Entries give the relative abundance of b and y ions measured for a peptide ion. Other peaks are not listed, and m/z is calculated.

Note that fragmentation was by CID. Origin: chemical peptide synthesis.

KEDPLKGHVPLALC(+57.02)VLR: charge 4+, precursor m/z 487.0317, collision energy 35
175.119/6 y1+
258.145/1 b2+
274.155/15 y4++
288.203/16 y2+
292.158/2 b5++
330.697/29 y5++
335.522/1 b9+++
356.205/5 b6++
366.215/6 y6++
367.873/8 b10+++
373.172/26 b3+
387.271/33 y3+
405.568/23 b11+++
412.241/5 y11+++
422.757/3 y7++
429.247/41 b12+++
453.246/10 b8++
466.942/36 b13+++
470.225/16 b4+
471.284/45 y8++
492.634/1 y13+++
502.780/45 b9++
520.818/17 y9++
524.985/82 y14+++
547.302/66 y4+
551.306/31 b10++
553.308/4 b15+++
583.309/4 b5+
589.347/3 y10++
591.003/4 b16+++
606.342/8 y16+++
607.848/20 b11++
617.858/2 y11++
643.367/100 b12++
660.386/20 y5+
681.906/2 y12++
699.909/31 b13++
711.404/1 b6+
731.423/16 y6+
779.924/7 b14++
829.458/1 b15++
844.507/4 y7+
941.560/2 y8+

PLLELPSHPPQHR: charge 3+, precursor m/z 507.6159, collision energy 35
175.119/3 y1+
211.144/20 b2+
269.148/2 y4++
317.675/23 y5++
324.228/7 b3+
386.204/4 y6++
429.720/2 y7++
440.236/2 y3+
444.253/9 b8++
453.271/7 b4+
478.246/39 y8++
492.779/3 b9++
534.789/39 y9++
537.289/6 y4+
566.355/8 b5+
599.310/38 y10++
605.335/1 b11++
634.342/24 y5+
655.852/100 y11++
663.408/1 b6+
673.864/4 b12++
712.394/32 y12++
750.440/2 b7+
771.401/2 y6+
887.499/7 b8+
955.486/1 y8+

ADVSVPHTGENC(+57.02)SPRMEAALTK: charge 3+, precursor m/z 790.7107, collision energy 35
373.172/1 b4+
472.240/2 b5+
503.319/2 y5+
634.272/16 b12++
677.788/1 b13++
689.334/3 y12++
706.352/2 b7+
726.315/5 b14++
753.856/1 y13++
763.402/3 y7+
782.366/5 y14++
832.890/4 y15++
901.420/4 y16++
919.503/1 y8+
934.407/2 b17++
949.946/100 y17++
999.480/3 y18++
1042.996/4 y19++
1061.986/2 b20++
1092.530/2 y20++
1112.510/2 b21++

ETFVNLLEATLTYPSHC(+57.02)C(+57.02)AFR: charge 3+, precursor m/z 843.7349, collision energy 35
378.166/1 b3+
425.676/2 y6++
477.234/2 b4+
517.718/9 y8++
599.250/16 y9++
649.774/5 y10++
704.361/2 b6+
706.316/8 y11++
713.286/2 y5+
756.840/8 y12++
792.358/26 y13++
817.445/4 b7+
856.880/37 y14++
913.422/84 y15++
937.377/1 y7+
946.488/1 b8+
969.964/40 y16++
1017.525/2 b9+
1026.985/100 y17++
1034.429/9 y8+
1068.990/2 b18++
1076.519/22 y18++
1150.054/24 y19++
1197.493/3 y9+
1200.577/1 y20++
1298.541/2 y10+

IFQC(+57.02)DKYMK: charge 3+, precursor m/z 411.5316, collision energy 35
147.113/2 y1+
261.160/12 b2+
285.159/1 y4++
389.218/3 b3+
396.689/3 b6++
422.688/4 y6++
441.217/2 y3+
478.221/65 b7++
486.717/81 y7++
543.741/2 b8++
549.249/2 b4+
560.252/100 y8++
569.312/2 y4+
844.369/1 y6+

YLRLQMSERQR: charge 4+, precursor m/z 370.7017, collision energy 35
230.143/1 y3++
277.155/2 b2+
338.180/5 y5++
401.884/68 y9+++
403.701/12 y6++
439.579/100 y10+++
459.279/3 y3+
467.730/2 y7++
524.272/2 y8++

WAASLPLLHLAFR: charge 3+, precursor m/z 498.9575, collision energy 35
258.124/11 b2+
322.187/4 y2+
329.161/4 b3+
393.224/2 y3+
483.798/28 y8++
506.309/3 y4+
540.340/10 y9++
583.856/28 y10++
619.374/100 y11++
643.367/3 y5+
654.893/27 y12++
966.588/2 y8+

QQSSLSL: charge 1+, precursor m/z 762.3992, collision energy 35
257.124/9 b2+
332.218/6 y3+
344.156/11 b3+
431.188/9 b4+
506.282/20 y5+
544.273/100 b5+
631.305/69 b6+
634.341/6 y6+